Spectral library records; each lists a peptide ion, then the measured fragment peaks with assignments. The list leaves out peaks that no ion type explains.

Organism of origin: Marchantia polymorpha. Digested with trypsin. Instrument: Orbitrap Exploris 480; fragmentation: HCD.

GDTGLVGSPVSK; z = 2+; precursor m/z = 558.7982
```
- 129.102 14 (y1-18)
- 147.112 15 (y1)
- 234.145 34 (y2)
- 256.092 16 (b3-18)
- 272.160 19 (internal TGL)
- 313.114 30 (b4-18)
- 331.125 16 (b4)
- 416.212 17 (a5)
- 426.197 15 (b5-18)
- 430.265 55 (y4)
- 444.208 18 (b5)
- 517.297 16 (y5)
- 556.307 14 (y6-18)
- 574.318 94 (y6)
- 673.387 100 (y7)
- 786.470 16 (y8)
- 843.492 24 (y9)
```
How sure: firm, 99%